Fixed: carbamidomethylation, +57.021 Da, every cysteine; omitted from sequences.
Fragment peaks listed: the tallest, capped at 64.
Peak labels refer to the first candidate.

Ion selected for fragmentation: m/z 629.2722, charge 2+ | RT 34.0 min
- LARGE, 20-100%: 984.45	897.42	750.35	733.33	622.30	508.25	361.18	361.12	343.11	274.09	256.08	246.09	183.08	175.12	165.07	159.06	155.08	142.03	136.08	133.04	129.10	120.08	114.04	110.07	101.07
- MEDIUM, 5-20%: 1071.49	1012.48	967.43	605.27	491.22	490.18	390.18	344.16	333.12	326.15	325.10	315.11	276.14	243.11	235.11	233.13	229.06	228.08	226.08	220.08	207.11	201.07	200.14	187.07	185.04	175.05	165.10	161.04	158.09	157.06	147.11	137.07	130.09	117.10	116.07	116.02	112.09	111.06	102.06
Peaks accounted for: {"y1": 175.12, "y3": 361.18, "y4": 508.25, "y5": 622.30, "y6": 750.35, "y7": 897.42, "y8": 984.45, "y9": 1071.49, "b2": 274.09, "b3": 361.12, "y1-17": 158.09, "y3-17": 344.16, "y4-17": 491.22, "y5-17": 605.27, "y6-17": 733.33, "y8-17": 967.43, "b2-18": 256.08, "b3-18": 343.11, "b4-18": 490.18, "a1": 159.06, "a2": 246.09, "a3": 333.12, "internal GE": 187.07, "internal SF-28": 207.11, "internal SF": 235.11, "internal QN": 243.11, "internal FQ": 276.14, "internal FQN": 390.18, "Q immonium": 101.07, "E immonium": 102.06, "R-17 immonium": 112.09, "F immonium": 120.08, "C(cam) immonium": 133.04}
Candidate: [Delta:H(2)C(2)]-CSSFQNFGER - good, 90%
Modifications: an acetaldehyde adduct on the N-terminus
Theoretical neutral mass: 1256.5244 Da
Matched intensity: 64%
Backbone bonds with an ion: 8 of 9
From protein: Albumin (ALB, P35747)
Species: Equus caballus
Precursor neutral mass: 1256.530 Da

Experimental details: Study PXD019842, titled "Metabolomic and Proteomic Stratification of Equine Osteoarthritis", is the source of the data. Taxon: Equus caballus. The peptides result from digestion with trypsin. Spectra were acquired on Q Exactive.